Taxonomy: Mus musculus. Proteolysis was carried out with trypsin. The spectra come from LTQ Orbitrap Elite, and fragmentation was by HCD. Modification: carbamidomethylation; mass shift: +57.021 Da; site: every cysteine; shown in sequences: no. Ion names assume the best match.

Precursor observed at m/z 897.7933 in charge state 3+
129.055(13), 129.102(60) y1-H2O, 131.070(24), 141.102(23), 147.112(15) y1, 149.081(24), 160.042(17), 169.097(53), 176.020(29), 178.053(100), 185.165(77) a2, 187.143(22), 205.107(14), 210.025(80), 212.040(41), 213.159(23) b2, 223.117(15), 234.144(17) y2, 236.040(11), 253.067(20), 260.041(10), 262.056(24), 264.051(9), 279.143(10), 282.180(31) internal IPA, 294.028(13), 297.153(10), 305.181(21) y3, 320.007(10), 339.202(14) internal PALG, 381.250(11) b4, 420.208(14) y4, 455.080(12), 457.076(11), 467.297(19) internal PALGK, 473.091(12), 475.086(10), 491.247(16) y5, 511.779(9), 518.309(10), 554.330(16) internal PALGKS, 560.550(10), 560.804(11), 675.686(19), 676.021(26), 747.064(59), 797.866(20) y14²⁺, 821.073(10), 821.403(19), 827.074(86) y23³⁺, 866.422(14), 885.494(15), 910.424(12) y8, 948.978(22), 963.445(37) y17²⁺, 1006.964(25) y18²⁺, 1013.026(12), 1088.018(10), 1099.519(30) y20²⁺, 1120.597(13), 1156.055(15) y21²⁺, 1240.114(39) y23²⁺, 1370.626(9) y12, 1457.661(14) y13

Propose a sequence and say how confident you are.
VIPALGKSPPHHSGFQQYQQADASK [firm, 99%]